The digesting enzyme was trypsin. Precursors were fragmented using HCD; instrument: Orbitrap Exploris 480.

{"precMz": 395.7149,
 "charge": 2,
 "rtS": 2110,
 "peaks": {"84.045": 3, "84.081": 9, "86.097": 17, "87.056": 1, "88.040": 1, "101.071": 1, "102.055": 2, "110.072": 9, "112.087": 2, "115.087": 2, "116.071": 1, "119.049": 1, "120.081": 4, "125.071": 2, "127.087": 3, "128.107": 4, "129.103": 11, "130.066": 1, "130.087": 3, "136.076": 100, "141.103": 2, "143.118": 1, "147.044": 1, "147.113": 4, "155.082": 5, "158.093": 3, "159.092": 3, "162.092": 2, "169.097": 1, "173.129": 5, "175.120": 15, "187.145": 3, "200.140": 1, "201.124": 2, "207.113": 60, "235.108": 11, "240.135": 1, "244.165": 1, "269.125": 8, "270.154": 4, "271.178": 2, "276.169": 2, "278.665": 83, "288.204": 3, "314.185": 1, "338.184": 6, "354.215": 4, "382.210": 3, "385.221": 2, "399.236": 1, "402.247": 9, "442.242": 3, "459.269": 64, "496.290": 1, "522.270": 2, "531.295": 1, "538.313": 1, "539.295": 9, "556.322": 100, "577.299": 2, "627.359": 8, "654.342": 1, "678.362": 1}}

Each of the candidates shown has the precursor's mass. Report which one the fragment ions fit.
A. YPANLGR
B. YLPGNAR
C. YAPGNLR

The answer is C. Matched b and y ions per candidate: 4 for A, 3 for B and 9 for C.

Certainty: very high, 99%
Annotation: 175.120 is y1 +R | 288.204 is y2 +L | 402.247 is y3 +N | 459.269 is y4 +G | 556.322 is y5 +P | 278.665 is y5^2+ | 627.359 is y6 +A | 314.185 is y6^2+ | 235.108 is b2 +YA | 158.093 is y1-17 | 271.178 is y2-17 | 385.221 is y3-17 | 442.242 is y4-17 | 539.295 is y5-17 | 270.154 is y5-17^2+ | 207.113 is a2 | 127.087 is int. PG-28 | 141.103 is int. AP-28 | 155.082 is int. PG | 169.097 is int. AP | 269.125 is int. PGN | 382.210 is int. PGNL | 86.097 is L/I immonium | 87.056 is N immonium | 112.087 is R-17 immonium | 136.076 is Y immonium